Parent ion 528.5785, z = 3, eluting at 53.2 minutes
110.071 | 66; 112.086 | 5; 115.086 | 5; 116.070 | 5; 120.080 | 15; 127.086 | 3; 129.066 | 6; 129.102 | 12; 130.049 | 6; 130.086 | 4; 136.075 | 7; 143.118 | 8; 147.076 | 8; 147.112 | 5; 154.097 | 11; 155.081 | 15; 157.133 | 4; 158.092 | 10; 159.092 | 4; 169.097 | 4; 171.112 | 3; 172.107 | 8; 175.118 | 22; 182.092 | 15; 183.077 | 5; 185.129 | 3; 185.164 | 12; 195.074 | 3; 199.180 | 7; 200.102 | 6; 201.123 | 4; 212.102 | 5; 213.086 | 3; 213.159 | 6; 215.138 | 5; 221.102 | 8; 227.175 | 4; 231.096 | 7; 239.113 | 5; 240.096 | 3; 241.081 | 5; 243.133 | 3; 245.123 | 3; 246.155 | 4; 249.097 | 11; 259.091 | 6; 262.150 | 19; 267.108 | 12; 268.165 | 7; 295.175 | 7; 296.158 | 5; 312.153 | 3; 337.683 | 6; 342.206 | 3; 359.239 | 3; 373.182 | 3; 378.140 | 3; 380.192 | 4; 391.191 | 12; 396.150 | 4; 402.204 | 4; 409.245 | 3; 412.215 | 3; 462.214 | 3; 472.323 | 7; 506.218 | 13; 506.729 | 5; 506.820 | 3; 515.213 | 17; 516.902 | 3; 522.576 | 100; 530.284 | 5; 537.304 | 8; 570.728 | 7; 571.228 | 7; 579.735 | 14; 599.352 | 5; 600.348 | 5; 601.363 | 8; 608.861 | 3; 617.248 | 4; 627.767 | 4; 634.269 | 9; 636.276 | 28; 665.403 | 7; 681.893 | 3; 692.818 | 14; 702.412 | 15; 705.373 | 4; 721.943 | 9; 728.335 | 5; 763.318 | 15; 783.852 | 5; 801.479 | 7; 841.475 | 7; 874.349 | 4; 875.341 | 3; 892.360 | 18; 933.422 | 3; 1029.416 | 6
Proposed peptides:
* QAILEHEEQDESR, 99%
Calculated monoisotopic mass: 1582.7223 Da
Cleavages seen: 11 of 12
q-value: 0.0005
Protein match: SWI/SNF-related matrix-associated actin-dependent regulator of chromatin subfamily A member 4 (SMARCA4, P51532)
Taxon: Homo sapiens
Specificity: one end was not made by the enzyme
Stretches of unproven order: E8-Q9
Fragment assignments:
| m/z | ion |
|---|---|
| 110.071 | imm(H) |
| 112.086 | imm(R-NH3) |
| 157.133 | int. AI-CO |
| 158.092 | y1-NH3 |
| 172.107 | a2 |
| 175.118 | y1 |
| 182.092 | b2-H2O |
| 183.077 | b2-NH3 |
| 185.129 | int. AI |
| 199.180 | int. IL-CO |
| 200.102 | b2 |
| 215.138 | int. LE-CO |
| 227.175 | int. IL |
| 231.096 | int. EE-CO |
| 239.113 | int. EH-CO |
| 241.081 | int. EE-H2O |
| 243.133 | int. LE |
| 245.123 | y2-NH3 |
| 249.097 | int. EH-H2O |
| 259.091 | int. EE |
| 262.150 | y2 |
| 267.108 | int. EH |
| 295.175 | b3-H2O |
| 296.158 | b3-NH3 |
| 337.683 | b6-H2O(2+) |
| 373.182 | y3-H2O |
| 378.140 | int. EHE-H2O |
| 380.192 | int. LEH |
| 391.191 | y3 |
| 396.150 | int. EHE |
| 402.204 | b7-H2O(2+) |
| 409.245 | b4-NH3 |
| 462.214 | y11(3+) |
| 506.218 | y4 |
| 515.213 | y8(2+) |
| 522.576 | parent-H2O(3+) |
| 537.304 | b5-H2O |
| 570.728 | y9-H2O(2+) |
| 571.228 | y9-H2O(2+) 13C |
| 579.735 | y9(2+) |
| 617.248 | y5-NH3 |
| 627.767 | y10-NH3(2+) |
| 636.276 | y10(2+) |
| 692.818 | y11(2+) |
| 728.335 | y12(2+) |
| 763.318 | y6 |
| 874.349 | y7-H2O |
| 875.341 | y7-NH3 |
| 892.360 | y7 |
| 933.422 | b8-NH3 |
| 1029.416 | y8 |

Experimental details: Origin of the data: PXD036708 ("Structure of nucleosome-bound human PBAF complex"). Taxonomy: Homo sapiens. Sample details: strain: Expi293F; material: purified recombinant PBAF complex bound to acetylated nucleosome; treatment: DSS cross-linking with ADP-BeF3. Proteins were cut into peptides with trypsin. Fragmentation was carried out by HCD, with Q Exactive as the instrument.